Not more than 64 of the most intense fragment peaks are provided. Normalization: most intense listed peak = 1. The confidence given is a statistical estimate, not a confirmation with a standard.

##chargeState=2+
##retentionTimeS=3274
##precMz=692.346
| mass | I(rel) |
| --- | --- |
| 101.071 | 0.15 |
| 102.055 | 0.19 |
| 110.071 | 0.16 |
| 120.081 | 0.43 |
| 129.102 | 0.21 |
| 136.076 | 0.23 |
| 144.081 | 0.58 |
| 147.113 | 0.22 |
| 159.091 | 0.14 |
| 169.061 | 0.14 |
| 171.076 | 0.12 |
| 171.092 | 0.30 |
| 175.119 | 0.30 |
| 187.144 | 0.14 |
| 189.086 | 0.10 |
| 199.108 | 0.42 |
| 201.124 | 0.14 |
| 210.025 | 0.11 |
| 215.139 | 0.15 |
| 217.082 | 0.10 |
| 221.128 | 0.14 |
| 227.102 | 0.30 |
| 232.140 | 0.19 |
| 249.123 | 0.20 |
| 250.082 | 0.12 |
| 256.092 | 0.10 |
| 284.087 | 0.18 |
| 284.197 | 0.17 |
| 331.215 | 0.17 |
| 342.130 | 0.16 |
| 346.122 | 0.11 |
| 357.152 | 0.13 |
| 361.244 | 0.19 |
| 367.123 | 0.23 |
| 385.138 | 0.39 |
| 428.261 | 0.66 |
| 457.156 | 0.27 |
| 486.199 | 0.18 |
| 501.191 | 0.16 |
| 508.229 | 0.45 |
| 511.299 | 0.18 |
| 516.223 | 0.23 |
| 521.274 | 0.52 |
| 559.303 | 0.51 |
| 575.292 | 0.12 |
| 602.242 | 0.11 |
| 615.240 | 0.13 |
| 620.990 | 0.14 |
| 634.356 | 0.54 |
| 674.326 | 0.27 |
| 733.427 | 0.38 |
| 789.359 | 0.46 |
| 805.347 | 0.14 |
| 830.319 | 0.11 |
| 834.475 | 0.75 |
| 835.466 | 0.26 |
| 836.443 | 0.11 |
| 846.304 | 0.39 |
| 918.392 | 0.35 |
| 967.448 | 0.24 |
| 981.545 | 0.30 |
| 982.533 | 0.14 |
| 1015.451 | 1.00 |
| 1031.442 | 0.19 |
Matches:
- EGDTFTVIC(cam)TIK, probability 99%
Modifications: carbamidomethylation on C9; Calculated monoisotopic mass: 1382.6752 Da; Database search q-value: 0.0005; Species: Rattus norvegicus; Precursor neutral mass: 1382.677 Da
Annotation: a1 at 102.055, imm. F at 120.081, y1-H2O at 129.102, y1 at 147.113, b2-H2O at 169.061, b3-H2O at 284.087, y3 at 361.244, b4-H2O at 385.138, y4 at 521.274, y5 at 634.356, y6 at 733.427, y7 at 834.475, y8 at 981.545

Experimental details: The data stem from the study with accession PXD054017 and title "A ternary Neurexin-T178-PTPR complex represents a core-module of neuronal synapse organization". Species in the dataset: Mus musculus and Rattus norvegicus. Proteolysis was carried out with trypsin.